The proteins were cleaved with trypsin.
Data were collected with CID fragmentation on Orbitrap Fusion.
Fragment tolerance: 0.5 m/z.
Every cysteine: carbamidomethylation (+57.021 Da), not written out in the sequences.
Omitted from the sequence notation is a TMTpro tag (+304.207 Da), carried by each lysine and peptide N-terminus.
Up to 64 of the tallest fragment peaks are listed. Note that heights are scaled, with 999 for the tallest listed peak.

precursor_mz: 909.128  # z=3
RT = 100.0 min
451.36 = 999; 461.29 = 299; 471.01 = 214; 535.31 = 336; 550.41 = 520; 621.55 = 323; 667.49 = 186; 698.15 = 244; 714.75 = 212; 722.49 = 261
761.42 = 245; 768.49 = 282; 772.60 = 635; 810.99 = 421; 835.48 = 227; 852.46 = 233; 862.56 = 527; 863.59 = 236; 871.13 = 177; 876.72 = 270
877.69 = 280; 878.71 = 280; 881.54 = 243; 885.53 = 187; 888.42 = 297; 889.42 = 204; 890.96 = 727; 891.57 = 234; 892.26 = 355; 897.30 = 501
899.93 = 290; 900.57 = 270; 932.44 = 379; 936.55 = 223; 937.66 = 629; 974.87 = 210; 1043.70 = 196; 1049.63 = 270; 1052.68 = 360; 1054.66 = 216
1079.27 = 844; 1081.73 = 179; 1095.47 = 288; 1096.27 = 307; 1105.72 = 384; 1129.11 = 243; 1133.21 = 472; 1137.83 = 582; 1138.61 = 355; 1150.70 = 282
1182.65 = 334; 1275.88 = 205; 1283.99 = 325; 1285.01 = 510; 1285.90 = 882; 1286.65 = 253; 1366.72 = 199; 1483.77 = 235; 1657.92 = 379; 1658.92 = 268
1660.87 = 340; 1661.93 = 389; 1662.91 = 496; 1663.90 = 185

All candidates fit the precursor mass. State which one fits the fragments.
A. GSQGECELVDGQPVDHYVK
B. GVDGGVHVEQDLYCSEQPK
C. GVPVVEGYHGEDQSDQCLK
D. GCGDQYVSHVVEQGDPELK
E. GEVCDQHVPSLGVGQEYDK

C, peptide GVPVVEGYHGEDQSDQCLK.

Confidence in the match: almost certain
Fragment matches: 451.36 (y1); 461.29 (b2); 714.75 (b11++); 772.60 (b12++); 810.99 (y11++); 835.48 (y4-NH3); 852.46 (y4); 871.13 (b14-H2O++); 885.53 (b6); 892.26 (y12++); 937.66 (b15++); 1054.66 (y6); 1081.73 (b17++); 1105.72 (b8); 1129.11 (b18-H2O++); 1133.21 (y17++); 1137.83 (b18++); 1182.65 (y7); 1483.77 (y10)